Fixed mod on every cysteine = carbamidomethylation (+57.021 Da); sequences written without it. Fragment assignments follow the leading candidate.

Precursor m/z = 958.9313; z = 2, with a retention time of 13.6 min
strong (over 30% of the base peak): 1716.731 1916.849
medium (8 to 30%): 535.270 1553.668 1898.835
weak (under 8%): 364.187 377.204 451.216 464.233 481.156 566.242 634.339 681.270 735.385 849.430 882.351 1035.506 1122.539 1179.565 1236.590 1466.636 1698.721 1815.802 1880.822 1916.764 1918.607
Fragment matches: y3 377.204, y4 464.233, y5 535.270, y6 634.339, y7 735.385, y8 849.430, y9 1035.506, y10 1122.539, y11 1179.565, y12 1236.590, y14 1466.636, y15 1553.668, y16 1716.731, y17 1815.802, b3 364.187, b4 451.216, b5 566.242, b6 681.270, b9 882.351, y16-H2O 1698.721, prec 1916.849, internal YSN(+0.98)D 481.156
Proposed sequence: TVYSN(+0.98)DGGSWNTVASTEK, probability 0.99
Mods: deamidation on N5; Elemental formula: C81H121N21O33; Error: +2.3 ppm; Intensity explained: 93%; Bonds covered: 15 of 17; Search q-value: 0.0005; Species: Akkermansia muciniphila; Observed mass: 1915.848 Da

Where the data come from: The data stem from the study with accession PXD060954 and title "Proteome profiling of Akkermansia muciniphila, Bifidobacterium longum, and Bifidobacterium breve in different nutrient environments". The sample was obtained from Akkermansia muciniphila ATCC BAA-835. Sample details: strain: ATCC BAA-835; treatment: monoculture; medium: BHI base medium; material: cell pellet; time: 24 h. Proteolytic enzyme: trypsin. Instrument | timsTOF Pro.